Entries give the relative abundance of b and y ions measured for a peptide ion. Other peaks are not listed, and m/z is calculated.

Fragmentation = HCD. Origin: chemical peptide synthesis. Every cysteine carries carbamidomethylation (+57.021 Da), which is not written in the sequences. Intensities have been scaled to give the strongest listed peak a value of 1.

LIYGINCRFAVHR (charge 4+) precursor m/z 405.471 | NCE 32
mz = 175.12 | rel_int = 0.20 | ann = y1
mz = 227.18 | rel_int = 0.05 | ann = b2
mz = 312.18 | rel_int = 0.05 | ann = y2
mz = 393.23 | rel_int = 0.02 | ann = y6^2
mz = 411.25 | rel_int = 0.03 | ann = y3
mz = 473.25 | rel_int = 0.06 | ann = y7^2
mz = 482.28 | rel_int = 0.04 | ann = y4
mz = 530.27 | rel_int = 0.32 | ann = y8^2
mz = 586.81 | rel_int = 0.16 | ann = y9^2
mz = 615.32 | rel_int = 1.00 | ann = y10^2
mz = 629.35 | rel_int = 0.05 | ann = y5
mz = 696.85 | rel_int = 0.12 | ann = y11^2

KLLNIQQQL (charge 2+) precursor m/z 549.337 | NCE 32
mz = 132.10 | rel_int = 0.50 | ann = y1
mz = 242.19 | rel_int = 0.12 | ann = b2
mz = 260.16 | rel_int = 0.25 | ann = y2
mz = 355.27 | rel_int = 0.54 | ann = b3
mz = 355.73 | rel_int = 0.22 | ann = b6^2
mz = 388.22 | rel_int = 0.12 | ann = y3
mz = 419.76 | rel_int = 0.12 | ann = b7^2
mz = 469.31 | rel_int = 0.36 | ann = b4
mz = 483.79 | rel_int = 0.09 | ann = b8^2
mz = 516.28 | rel_int = 0.08 | ann = y4
mz = 582.40 | rel_int = 1.00 | ann = b5
mz = 710.46 | rel_int = 0.97 | ann = b6
mz = 838.51 | rel_int = 0.61 | ann = b7
mz = 966.57 | rel_int = 0.20 | ann = b8

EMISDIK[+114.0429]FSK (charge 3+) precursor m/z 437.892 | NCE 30
mz = 147.11 | rel_int = 0.37 | ann = y1
mz = 234.14 | rel_int = 0.59 | ann = y2
mz = 261.09 | rel_int = 0.25 | ann = b2
mz = 312.18 | rel_int = 0.06 | ann = y4^2
mz = 368.72 | rel_int = 0.25 | ann = y5^2
mz = 374.17 | rel_int = 0.05 | ann = b3
mz = 381.21 | rel_int = 1.00 | ann = y3
mz = 426.23 | rel_int = 0.07 | ann = y6^2
mz = 469.75 | rel_int = 0.25 | ann = y7^2
mz = 526.29 | rel_int = 0.07 | ann = y8^2
mz = 576.23 | rel_int = 0.05 | ann = b5
mz = 623.35 | rel_int = 0.91 | ann = y4
mz = 736.44 | rel_int = 0.35 | ann = y5
mz = 851.46 | rel_int = 0.27 | ann = y6
mz = 938.49 | rel_int = 0.50 | ann = y7

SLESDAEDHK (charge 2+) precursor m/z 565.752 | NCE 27
mz = 147.11 | rel_int = 0.06 | ann = y1
mz = 201.12 | rel_int = 0.70 | ann = b2
mz = 284.17 | rel_int = 0.19 | ann = y2
mz = 330.17 | rel_int = 0.18 | ann = b3
mz = 399.20 | rel_int = 0.07 | ann = y3
mz = 401.17 | rel_int = 0.03 | ann = y7^2
mz = 417.20 | rel_int = 0.03 | ann = b4
mz = 465.69 | rel_int = 0.37 | ann = y8^2
mz = 522.24 | rel_int = 0.14 | ann = y9^2
mz = 528.24 | rel_int = 0.05 | ann = y4
mz = 532.22 | rel_int = 0.03 | ann = b5
mz = 599.28 | rel_int = 0.17 | ann = y5
mz = 603.26 | rel_int = 0.02 | ann = b6
mz = 714.31 | rel_int = 0.19 | ann = y6
mz = 801.34 | rel_int = 0.70 | ann = y7
mz = 847.33 | rel_int = 0.02 | ann = b8
mz = 930.38 | rel_int = 1.00 | ann = y8
mz = 984.39 | rel_int = 0.02 | ann = b9

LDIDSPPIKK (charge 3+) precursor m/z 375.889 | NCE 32
mz = 147.11 | rel_int = 0.14 | ann = y1
mz = 229.12 | rel_int = 0.78 | ann = b2
mz = 243.18 | rel_int = 0.02 | ann = y4^2
mz = 275.21 | rel_int = 0.42 | ann = y2
mz = 291.70 | rel_int = 0.20 | ann = y5^2
mz = 335.22 | rel_int = 0.06 | ann = y6^2
mz = 342.20 | rel_int = 0.02 | ann = b3
mz = 388.29 | rel_int = 0.08 | ann = y3
mz = 392.73 | rel_int = 0.02 | ann = y7^2
mz = 449.27 | rel_int = 0.01 | ann = y8^2
mz = 457.23 | rel_int = 0.03 | ann = b4
mz = 485.34 | rel_int = 0.66 | ann = y4
mz = 506.79 | rel_int = 0.01 | ann = y9^2
mz = 544.26 | rel_int = 0.03 | ann = b5
mz = 582.40 | rel_int = 1.00 | ann = y5
mz = 669.43 | rel_int = 0.53 | ann = y6
mz = 784.46 | rel_int = 0.62 | ann = y7

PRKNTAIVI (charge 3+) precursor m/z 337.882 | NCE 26
mz = 132.10 | rel_int = 0.98 | ann = y1
mz = 231.17 | rel_int = 0.07 | ann = y2
mz = 254.16 | rel_int = 0.06 | ann = b2
mz = 299.18 | rel_int = 0.06 | ann = b5^2
mz = 334.70 | rel_int = 0.69 | ann = b6^2
mz = 391.24 | rel_int = 1.00 | ann = b7^2
mz = 440.77 | rel_int = 0.19 | ann = b8^2
mz = 496.30 | rel_int = 0.05 | ann = b4
mz = 597.35 | rel_int = 0.09 | ann = b5
mz = 668.38 | rel_int = 0.42 | ann = b6
mz = 781.47 | rel_int = 0.32 | ann = b7

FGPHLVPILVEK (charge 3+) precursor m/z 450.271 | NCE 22
mz = 147.11 | rel_int = 0.05 | ann = y1
mz = 205.10 | rel_int = 0.05 | ann = b2
mz = 244.66 | rel_int = 0.06 | ann = y4^2
mz = 276.16 | rel_int = 0.07 | ann = y2
mz = 276.65 | rel_int = 0.07 | ann = b5^2
mz = 326.18 | rel_int = 0.30 | ann = b6^2
mz = 349.73 | rel_int = 1.00 | ann = y6^2
mz = 374.71 | rel_int = 0.45 | ann = b7^2
mz = 375.22 | rel_int = 0.31 | ann = y3
mz = 399.26 | rel_int = 0.01 | ann = y7^2
mz = 431.25 | rel_int = 0.05 | ann = b8^2
mz = 439.21 | rel_int = 0.02 | ann = b4
mz = 487.79 | rel_int = 0.02 | ann = b9^2
mz = 488.31 | rel_int = 0.34 | ann = y4
mz = 524.33 | rel_int = 0.02 | ann = y9^2
mz = 552.29 | rel_int = 0.07 | ann = b5
mz = 572.86 | rel_int = 0.08 | ann = y10^2
mz = 601.39 | rel_int = 0.14 | ann = y5
mz = 651.36 | rel_int = 0.24 | ann = b6
mz = 698.44 | rel_int = 0.33 | ann = y6
mz = 861.50 | rel_int = 0.05 | ann = b8